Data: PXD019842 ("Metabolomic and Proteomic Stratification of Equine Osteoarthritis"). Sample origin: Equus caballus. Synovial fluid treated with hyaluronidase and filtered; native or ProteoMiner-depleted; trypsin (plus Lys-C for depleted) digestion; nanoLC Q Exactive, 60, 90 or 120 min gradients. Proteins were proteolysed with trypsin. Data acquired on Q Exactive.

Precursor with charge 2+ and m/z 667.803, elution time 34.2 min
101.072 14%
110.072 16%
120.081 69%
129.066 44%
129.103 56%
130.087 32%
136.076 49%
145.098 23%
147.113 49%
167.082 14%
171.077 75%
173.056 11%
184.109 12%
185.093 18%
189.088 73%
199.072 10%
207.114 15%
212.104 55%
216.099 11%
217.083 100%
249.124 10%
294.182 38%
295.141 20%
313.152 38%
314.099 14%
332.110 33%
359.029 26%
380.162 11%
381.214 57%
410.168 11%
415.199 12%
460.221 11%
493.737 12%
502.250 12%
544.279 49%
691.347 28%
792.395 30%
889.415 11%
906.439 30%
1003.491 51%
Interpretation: TDDPNTFYSFK
ID confidence: secure, 99%
Formula: C61H83N13O21; Calculated monoisotopic mass: 1333.5826 Da; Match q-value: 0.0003; Organism: Equus caballus; Measured neutral mass: 1333.591 Da; Order not fixed by the main ion series: T1-D2
Fragment matches: imm(F) at 120.081, y1-H2O at 129.103, y1-NH3 at 130.087, imm(Y) at 136.076, y1 at 147.113, internal PN-CO at 184.109, a2 at 189.088, b2-H2O at 199.072, internal PN at 212.104, internal NT at 216.099, b2 at 217.083, internal TF at 249.124, y2 at 294.182, internal PNT-H2O at 295.141, internal PNT at 313.152, b3-H2O at 314.099, b3 at 332.110, y3 at 381.214, internal PNTF at 460.221, y8-NH3^2 at 493.737, y8^2 at 502.250, y4 at 544.279, y5 at 691.347, y6 at 792.395, y7-NH3 at 889.415, y7 at 906.439, y8 at 1003.491